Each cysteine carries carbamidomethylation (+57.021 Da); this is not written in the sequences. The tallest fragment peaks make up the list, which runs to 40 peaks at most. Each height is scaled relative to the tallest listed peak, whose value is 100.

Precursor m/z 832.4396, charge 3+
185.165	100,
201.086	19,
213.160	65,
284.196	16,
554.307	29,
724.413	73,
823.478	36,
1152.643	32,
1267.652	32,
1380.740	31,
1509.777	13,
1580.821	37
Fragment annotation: {"554.307": "y4", "724.413": "y6", "823.478": "y7", "1152.643": "y10", "1267.652": "y11", "1380.740": "y12", "1509.777": "y13", "1580.821": "y14", "213.160": "b2", "284.196": "b3", "185.165": "a2", "201.086": "internal-AE"}
Hits:
  VLAESGGTTVAEIDSELVGIEHLR (confidence 0.90)
PTMs: none; Theoretical neutral mass: 2494.2915 Da; Cleavages seen: 10 of 23; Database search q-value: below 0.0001; Order not shown by the fragments: V1-L2, E4-V10, S15-L17, G19-I20, E21-R24

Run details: organism=Microbacterium sp. Experimental condition: strain: Viu2A. For digestion, trypsin was used. The instrument was Q Exactive HF.